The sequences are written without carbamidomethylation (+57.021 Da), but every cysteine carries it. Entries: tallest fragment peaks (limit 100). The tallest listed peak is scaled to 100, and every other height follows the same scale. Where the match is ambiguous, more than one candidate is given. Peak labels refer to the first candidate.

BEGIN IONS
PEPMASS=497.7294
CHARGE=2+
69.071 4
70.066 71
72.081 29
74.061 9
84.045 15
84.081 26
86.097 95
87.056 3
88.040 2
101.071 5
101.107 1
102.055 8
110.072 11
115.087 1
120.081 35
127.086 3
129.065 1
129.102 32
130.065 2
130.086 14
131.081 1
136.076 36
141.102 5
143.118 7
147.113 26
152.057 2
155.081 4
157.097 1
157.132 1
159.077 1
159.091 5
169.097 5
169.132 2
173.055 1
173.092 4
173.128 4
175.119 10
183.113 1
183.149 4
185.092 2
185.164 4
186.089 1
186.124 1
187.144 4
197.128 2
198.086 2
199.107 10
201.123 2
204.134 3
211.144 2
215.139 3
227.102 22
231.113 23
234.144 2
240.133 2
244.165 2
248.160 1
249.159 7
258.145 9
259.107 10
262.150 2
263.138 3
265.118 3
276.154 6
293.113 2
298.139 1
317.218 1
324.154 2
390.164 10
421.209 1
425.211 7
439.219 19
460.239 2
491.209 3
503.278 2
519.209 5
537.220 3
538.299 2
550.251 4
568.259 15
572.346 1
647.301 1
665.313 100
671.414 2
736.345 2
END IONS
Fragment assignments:
- y1 +K, 147.113
- y2 +E, 276.154
- y3 +Y, 439.219
- y4 +E, 568.259
- y5 +P, 665.313
- y6 +A, 736.345
- b2 +[Gln->pyro-Glu]-QF, 259.107
- y1-H2O, 129.102
- y1-NH3, 130.086
- y2-H2O, 258.145
- y3-H2O, 421.209
- y4-H2O, 550.251
- y5-H2O, 647.301
- y5-H2O^2, 324.154
- a1, 84.045
- a2, 231.113
- internal AP-CO, 141.102
- internal AP, 169.097
- internal PE-CO, 199.107
- internal PE, 227.102
- internal EY-CO, 265.118
- internal EY, 293.113
- internal APE, 298.139
- internal PEY, 390.164
- internal PEYE, 519.209
- imm. P, 70.066
- imm. K-NH3, 84.081
- imm. Q, 101.071
- imm. K, 101.107
- imm. E, 102.055
- imm. F, 120.081
- imm. Y, 136.076
Possible identities:
* [Gln->pyro-Glu]-QFAPEYEK (firm, 99%)
Mods: cyclisation to pyroglutamate on the N-terminus | Elemental formula: C47H63N9O15 | Monoisotopic mass: 993.4444 Da | Share of listed intensity explained: 65% | Bonds covered: 6 of 7 | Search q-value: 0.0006 | Neutral mass: 993.444 Da

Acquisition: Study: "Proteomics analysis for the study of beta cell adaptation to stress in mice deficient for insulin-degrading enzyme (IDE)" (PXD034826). Sample from Mus musculus. Proteins were proteolysed with trypsin. Acquisition instrument: timsTOF. The software merged each recognised isotope cluster into one peak at charge 1.